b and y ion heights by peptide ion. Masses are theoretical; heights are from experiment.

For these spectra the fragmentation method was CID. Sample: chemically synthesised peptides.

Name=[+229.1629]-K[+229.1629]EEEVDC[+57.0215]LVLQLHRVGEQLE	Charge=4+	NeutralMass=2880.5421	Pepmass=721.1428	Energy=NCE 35
m/z	abundance	label
261.145	0.01	y2
294.218	0.01	b1^2+
358.739	0.03	b2^2+
423.260	0.03	b3^2+
474.268	0.01	y12^3+
484.251	0.03	y8^2+
487.782	0.07	b4^2+
537.316	0.04	b5^2+
540.793	0.01	y9^2+
587.428	0.03	b1
594.829	0.23	b6^2+
603.649	0.03	y15^3+
604.823	0.03	y10^2+
661.365	0.10	y11^2+
674.336	0.21	y6
684.711	1.00	b13^3+
710.899	0.03	y12^2+
731.387	0.37	b8^2+
736.745	0.42	b14^3+
765.714	0.01	y19^3+
767.441	0.04	y13^2+
769.768	0.26	b15^3+
780.921	0.60	b9^2+
788.775	0.14	b16^3+
830.437	0.12	y7
831.789	0.29	b17^3+
837.463	0.22	b10^2+
845.513	0.04	b3
847.456	0.04	y14^2+
874.476	0.37	b18^3+
901.492	0.19	b11^2+
904.970	0.01	y15^2+
912.170	0.10	b19^3+
954.504	0.01	y16^2+
958.034	0.10	b12^2+
967.496	0.16	y8
1026.564	0.03	b13^2+
1080.580	0.07	y9
1083.547	0.01	y18^2+
1208.638	0.04	y10
1321.722	0.03	y11
//

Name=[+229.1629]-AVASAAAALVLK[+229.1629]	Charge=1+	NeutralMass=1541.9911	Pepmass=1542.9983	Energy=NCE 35
m/z	abundance	label
471.313	0.05	b3
489.360	0.08	y2
558.345	0.10	b4
588.428	0.12	y3
629.382	0.18	b5
700.419	0.36	b6
701.512	0.13	y4
771.456	0.51	b7
772.549	0.14	y5
842.493	0.94	b8
843.586	0.16	y6
914.624	0.09	y7
955.577	1.00	b9
985.661	0.05	y8
1054.646	0.95	b10
1072.693	0.09	y9
1143.730	0.10	y10
1167.730	0.34	b11
1242.798	0.07	y11
//

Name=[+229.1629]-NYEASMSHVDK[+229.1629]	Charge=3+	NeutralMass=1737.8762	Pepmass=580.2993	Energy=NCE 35
m/z	abundance	label
246.155	0.04	y2^2+
344.213	0.02	b1
364.219	0.18	y4^2+
376.276	0.53	y1
407.735	0.13	y5^2+
473.255	0.07	y6^2+
491.303	1.00	y2
507.276	0.04	b2
516.771	0.07	y7^2+
552.289	0.36	y8^2+
575.263	0.04	b8^2+
590.371	0.53	y3
616.811	0.09	y9^2+
624.798	0.53	b9^2+
636.319	0.16	b3
682.311	0.22	b10^2+
698.342	0.09	y10^2+
707.356	0.13	b4
727.430	0.13	y4
794.388	0.16	b5
814.462	0.11	y5
925.429	0.16	b6
1012.461	0.33	b7
//

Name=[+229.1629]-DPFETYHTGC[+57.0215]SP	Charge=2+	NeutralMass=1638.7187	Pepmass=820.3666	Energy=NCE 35
m/z	abundance	label
345.197	0.48	b1
442.250	0.03	b2
521.202	0.07	y5
560.269	0.37	b7^2+
589.318	0.13	b3
610.793	0.40	b8^2+
639.304	0.27	b9^2+
648.272	0.12	y11^2+
658.261	0.18	y6
718.361	0.33	b4
719.319	1.00	b10^2+
762.835	0.92	b11^2+
922.372	0.10	y8
982.472	0.57	b6
1051.415	0.03	y9
1119.531	0.50	b7
1198.483	0.02	y10
1220.578	0.07	b8
1277.600	0.12	b9
1295.536	0.30	y11
//

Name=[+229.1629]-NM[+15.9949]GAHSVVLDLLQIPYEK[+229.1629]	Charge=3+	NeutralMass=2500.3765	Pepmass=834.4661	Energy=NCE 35
m/z	abundance	label
376.276	0.05	y1
383.221	0.01	y4^2+
439.763	0.01	y5^2+
471.737	0.02	b7^2+
505.318	0.01	y2
521.271	0.03	b8^2+
577.813	0.03	b9^2+
635.327	0.20	b10^2+
668.382	0.02	y3
674.390	0.01	y9^2+
691.869	0.31	b11^2+
748.411	0.26	b12^2+
756.366	0.02	b5
765.434	0.89	y4
780.466	0.04	y11^2+
812.440	0.80	b13^2+
868.982	1.00	b14^2+
878.518	0.14	y5
917.508	0.01	b15^2+
942.466	0.02	b7
977.564	0.01	y15^2+
999.040	0.02	b16^2+
1006.577	0.09	y6
1041.535	0.01	b8
1063.561	0.04	b17^2+
1119.661	0.03	y7
//

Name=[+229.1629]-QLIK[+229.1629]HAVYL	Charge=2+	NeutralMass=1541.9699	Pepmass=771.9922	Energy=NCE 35
m/z	abundance	label
358.229	0.08	b1
471.313	0.16	b2
539.860	0.42	b5^2+
575.379	0.70	b6^2+
584.397	0.10	b3
593.381	0.03	y8^2+
602.330	0.05	y5
624.913	1.00	b7^2+
706.445	0.77	b8^2+
941.655	0.10	b4
959.588	0.11	y6
1072.672	0.06	y7
1078.714	0.01	b5
1185.756	0.06	y8
//

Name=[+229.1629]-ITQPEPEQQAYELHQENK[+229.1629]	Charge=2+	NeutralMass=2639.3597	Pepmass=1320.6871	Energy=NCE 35
m/z	abundance	label
376.276	0.03	y1
444.302	0.14	b2
490.319	0.17	y2
572.361	0.73	b3
619.361	0.27	y3
669.413	0.04	b4
744.886	0.03	y10^2+
747.420	0.48	y4
798.456	0.90	b5
808.915	0.01	y11^2+
873.436	0.02	y12^2+
884.479	0.71	y5
895.509	0.04	b6
921.963	0.43	y13^2+
947.481	0.01	b14^2+
997.563	0.67	y6
1011.510	0.07	b15^2+
1024.551	0.38	b7
1035.010	0.76	y15^2+
1076.031	0.13	b16^2+
1099.040	0.05	y16^2+
1126.605	0.35	y7
1133.053	0.03	b17^2+
1149.564	0.33	y17^2+
1152.610	0.26	b8
1280.668	0.22	b9
1289.669	0.43	y8
1351.706	0.22	b10
1360.706	0.39	y9
1488.764	0.10	y10
1514.769	0.25	b11
1616.823	0.23	y11
1643.811	0.46	b12
1745.866	0.05	y12
1756.896	0.34	b13
1842.918	1.00	y13
1893.954	0.23	b14
1971.961	0.03	y14
//

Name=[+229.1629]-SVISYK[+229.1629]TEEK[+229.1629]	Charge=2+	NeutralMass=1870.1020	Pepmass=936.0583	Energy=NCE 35
m/z	abundance	label
317.202	0.21	b1
376.276	0.41	y1
416.271	0.47	b2
505.318	0.46	y2
529.355	0.47	b3
546.837	0.07	y5^2+
568.858	0.04	b6^2+
616.387	0.30	b4
619.381	0.05	b7^2+
628.369	0.13	y6^2+
634.361	0.19	y3
671.885	0.40	y7^2+
683.903	0.24	b8^2+
728.427	0.33	y8^2+
735.409	0.54	y4
748.424	0.28	b9^2+
777.961	0.33	y9^2+
779.450	0.17	b5
1092.667	0.45	y5
1136.708	0.39	b6
1237.756	0.15	b7
1255.730	0.38	y6
1342.762	1.00	y7
1366.798	0.48	b8
1455.846	0.45	y8
1495.841	0.54	b9
1554.914	0.16	y9
//

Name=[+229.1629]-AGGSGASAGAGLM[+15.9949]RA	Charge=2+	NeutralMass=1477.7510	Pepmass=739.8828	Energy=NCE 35
m/z	abundance	label
301.207	0.34	b1
358.229	0.16	b2
393.191	0.06	y3
415.250	0.19	b3
502.282	0.31	b4
559.304	0.19	b5
563.297	0.12	y5
630.341	0.56	b6
634.334	0.06	y6
691.356	0.28	y7
695.359	1.00	b14^2+
717.373	0.59	b7
762.393	0.12	y8
788.410	0.50	b8
845.431	0.31	b9
849.425	0.19	y9
916.469	0.50	b10
920.462	0.09	y10
973.490	0.34	b11
977.483	0.25	y11
1064.515	0.12	y12
1086.574	0.41	b12
1121.537	0.12	y13
1178.558	0.41	y14
1233.609	0.09	b13
//

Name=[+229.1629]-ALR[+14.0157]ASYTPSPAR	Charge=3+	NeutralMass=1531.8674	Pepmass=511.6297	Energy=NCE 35
m/z	abundance	label
172.108	0.13	y3^2+
175.119	0.17	y1
215.624	0.02	y4^2+
246.156	0.04	y2
264.150	0.07	y5^2+
292.708	0.03	b3^2+
301.207	0.10	b1
314.674	0.03	y6^2+
328.226	0.12	b4^2+
343.209	0.19	y3
371.742	0.07	b5^2+
396.206	0.03	y7^2+
414.291	0.09	b2
430.241	0.14	y4
439.722	0.09	y8^2+
453.274	0.11	b6^2+
475.241	0.33	y9^2+
503.798	1.00	b7^2+
527.294	0.24	y5
552.324	0.06	b8^2+
560.299	0.03	y10^2+
584.408	0.12	b3
595.840	0.19	b9^2+
616.841	0.09	y11^2+
628.341	1.00	y6
644.367	0.09	b10^2+
655.445	0.05	b4
679.885	0.51	b11^2+
742.477	0.03	b5
791.405	0.03	y7
878.437	0.08	y8
//

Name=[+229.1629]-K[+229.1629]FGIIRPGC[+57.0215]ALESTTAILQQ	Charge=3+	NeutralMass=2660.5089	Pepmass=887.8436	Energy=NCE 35
m/z	abundance	label
275.135	0.01	y2
388.219	0.03	y3
501.303	0.01	y4
587.428	0.03	b1
774.436	0.01	y7
779.968	0.01	b10^2+
791.518	0.01	b3
822.922	0.01	y15^2+
836.510	0.04	b11^2+
901.032	0.09	b12^2+
944.548	0.03	b13^2+
995.071	0.07	b14^2+
1045.595	0.11	b15^2+
1081.114	0.55	b16^2+
1137.656	1.00	b17^2+
1194.198	0.76	b18^2+
1258.227	0.31	b19^2+
//

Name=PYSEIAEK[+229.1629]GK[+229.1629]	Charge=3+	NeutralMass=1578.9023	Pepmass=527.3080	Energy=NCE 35
m/z	abundance	label
261.123	0.08	b2
348.155	0.04	b3
376.276	0.11	y1
433.297	0.25	y2
460.302	0.25	y4^2+
477.198	0.10	b4
495.821	0.62	y5^2+
552.363	0.22	y6^2+
574.313	0.33	b8^2+
590.282	0.09	b5
602.824	0.10	b9^2+
616.884	0.15	y7^2+
660.400	1.00	y8^2+
661.319	0.21	b6
741.932	0.17	y9^2+
790.555	0.02	y3
//

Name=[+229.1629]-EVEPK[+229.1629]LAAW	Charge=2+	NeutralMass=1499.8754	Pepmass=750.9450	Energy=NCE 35
m/z	abundance	label
359.213	0.21	b1
457.787	0.01	y6^2+
458.281	0.13	b2
521.321	0.26	b5^2+
571.842	0.01	y8^2+
577.863	0.26	b6^2+
587.324	0.42	b3
613.381	0.52	b7^2+
648.900	1.00	b8^2+
684.377	0.02	b4
817.513	0.02	y5
914.566	0.42	y6
1041.635	0.02	b5
1043.609	0.11	y7
1142.677	0.12	y8
//

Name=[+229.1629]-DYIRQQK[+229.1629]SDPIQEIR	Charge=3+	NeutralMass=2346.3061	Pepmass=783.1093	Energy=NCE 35
m/z	abundance	label
288.203	0.06	y2
345.197	0.05	b1
508.260	0.01	b2
621.345	0.01	b3
695.914	0.02	b7^2+
721.912	0.01	y10^2+
739.430	0.04	b8^2+
755.441	0.73	y6
796.943	1.00	b9^2+
902.012	0.01	b11^2+
957.500	0.01	y8
966.041	0.05	b12^2+
1002.065	0.04	y14^2+
1030.562	0.27	b13^2+
1087.104	0.07	b14^2+
//